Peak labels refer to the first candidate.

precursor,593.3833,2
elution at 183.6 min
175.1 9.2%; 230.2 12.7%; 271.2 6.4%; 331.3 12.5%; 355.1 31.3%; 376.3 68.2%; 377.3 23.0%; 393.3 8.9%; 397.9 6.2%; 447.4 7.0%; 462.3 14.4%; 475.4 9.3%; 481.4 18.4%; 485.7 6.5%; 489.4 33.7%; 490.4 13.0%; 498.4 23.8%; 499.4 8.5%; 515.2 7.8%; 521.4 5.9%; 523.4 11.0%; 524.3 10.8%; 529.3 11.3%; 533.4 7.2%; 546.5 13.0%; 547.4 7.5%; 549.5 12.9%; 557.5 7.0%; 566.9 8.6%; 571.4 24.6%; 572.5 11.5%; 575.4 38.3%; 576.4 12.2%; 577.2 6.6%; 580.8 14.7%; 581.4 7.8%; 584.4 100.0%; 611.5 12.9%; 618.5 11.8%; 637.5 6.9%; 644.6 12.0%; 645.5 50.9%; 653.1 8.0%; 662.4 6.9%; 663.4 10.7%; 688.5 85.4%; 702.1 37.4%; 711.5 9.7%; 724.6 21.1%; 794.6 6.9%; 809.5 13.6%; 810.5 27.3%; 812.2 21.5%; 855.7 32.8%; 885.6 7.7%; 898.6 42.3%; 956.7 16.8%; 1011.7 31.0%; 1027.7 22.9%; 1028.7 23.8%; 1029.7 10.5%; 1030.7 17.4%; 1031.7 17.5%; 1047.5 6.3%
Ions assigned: 175.1 = y1 | 498.4 = y4 | 611.5 = y5 | 724.6 = y6 | 855.7 = y7 | 331.3 = b1 | 462.3 = b2 | 575.4 = b3 | 688.5 = b4 | 898.6 = b6 | 1011.7 = b7 | 271.2 = y2-NH3 | 481.4 = y4-NH3 | 557.5 = b3-H2O | 584.4 = parent-H2O++ | 499.4 = y4 isotope | 576.4 = b3 isotope
Likeliest peptide: [TMT6plex]-TMLLPLLR 0.99
Modifications: a TMT 6/10/11-plex tag on the N-terminus
Molecular formula: C52[13C]4H101N12[15N]O12S
Theoretical neutral mass: 1184.7518 Da
Matched intensity: 40%
Bonds covered: 6 of 7
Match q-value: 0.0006
From protein: CDP-diacylglycerol--glycerol-3-phosphate 3-phosphatidyltransferase, mitochondrial (PGS1, Q32NB8)
Location: 177-184
Neutral mass: 1184.752 Da

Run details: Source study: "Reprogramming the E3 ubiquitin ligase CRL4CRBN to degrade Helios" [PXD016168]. The origin of the sample is Homo sapiens. The sample: run type: fraction series; strain: Jurkat; material: cells; health: T-cell acute lymphoblastic leukemia cell line; time: 4 hours; tmt channels: vehicle (DMSO) x3, ALV1 1 µM, ALV2 1 µM; fraction: 22. The digestion used trypsin. The spectra come from Orbitrap Fusion Lumos, and fragmentation was by CID. Fragments were measured at unit resolution, so match them within 0.5 m/z.